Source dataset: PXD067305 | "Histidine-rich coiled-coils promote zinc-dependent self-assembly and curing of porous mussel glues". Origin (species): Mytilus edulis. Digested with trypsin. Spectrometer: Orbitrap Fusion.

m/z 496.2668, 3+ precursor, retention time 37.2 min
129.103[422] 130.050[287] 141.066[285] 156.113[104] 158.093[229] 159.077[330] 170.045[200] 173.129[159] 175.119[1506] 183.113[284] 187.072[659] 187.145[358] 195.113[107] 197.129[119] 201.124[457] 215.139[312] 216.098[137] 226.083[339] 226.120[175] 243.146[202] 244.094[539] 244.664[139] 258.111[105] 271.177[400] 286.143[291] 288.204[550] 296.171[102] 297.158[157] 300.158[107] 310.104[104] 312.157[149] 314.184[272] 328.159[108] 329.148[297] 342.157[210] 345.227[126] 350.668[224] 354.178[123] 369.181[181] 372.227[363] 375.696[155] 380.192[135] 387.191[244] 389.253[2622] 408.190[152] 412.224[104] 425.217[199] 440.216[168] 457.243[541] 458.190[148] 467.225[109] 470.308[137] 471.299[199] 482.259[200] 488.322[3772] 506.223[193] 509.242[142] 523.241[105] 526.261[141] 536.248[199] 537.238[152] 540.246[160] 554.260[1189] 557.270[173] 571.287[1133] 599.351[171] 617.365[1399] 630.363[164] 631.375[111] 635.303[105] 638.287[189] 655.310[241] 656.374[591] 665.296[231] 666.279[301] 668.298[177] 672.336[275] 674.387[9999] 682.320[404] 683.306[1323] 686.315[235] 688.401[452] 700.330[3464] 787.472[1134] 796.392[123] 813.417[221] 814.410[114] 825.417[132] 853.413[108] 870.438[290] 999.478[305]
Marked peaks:
288.204 y2 +VR(+14.02)
389.253 y3 +T
488.322 y4 +V
244.664 y4++
617.365 y5 +E
674.387 y6 +G
787.472 y7 +L
243.146 b2 +KN
314.184 b3 +A
457.243 b4 +E(+14.02)
571.287 b5 +N
700.330 b6 +E
350.668 b6++
813.417 b7 +L
870.438 b8 +G
999.478 b9 +E
271.177 y2-NH3
372.227 y3-NH3
470.308 y4-H2O
471.299 y4-NH3
599.351 y5-H2O
656.374 y6-H2O
226.120 b2-NH3
296.171 b3-H2O
297.158 b3-NH3
440.216 b4-NH3
554.260 b5-NH3
682.320 b6-H2O
683.306 b6-NH3
342.157 b6-NH3++
796.392 b7-NH3
853.413 b8-NH3
672.336 a6
159.077 GE-CO internal
173.129 VT-CO internal
183.113 VT-H2O internal
187.072 GE internal
201.124 VT internal
216.098 NE-CO internal
226.083 NE-H2O internal
244.094 NE internal
258.111 E(+14.02)N internal
286.143 GEV internal
300.158 ELG internal
329.148 NAE(+14.02) internal
387.191 GEVT internal
458.190 AE(+14.02)NE internal
Leading candidate: KNAE(+14.02)NELGEVTVR(+14.02)
Confidence in the match: 0.90
Other possibilities: n/a
Calculated mass: 1485.7787 Da
Intensity explained: 79%
From protein: Paramyosin (MEDL_24660, A0A8S3RM96)
Position in protein: 627-639
Observed mass: 1485.779 Da
Order taken from the database: K1-N2, V12-R13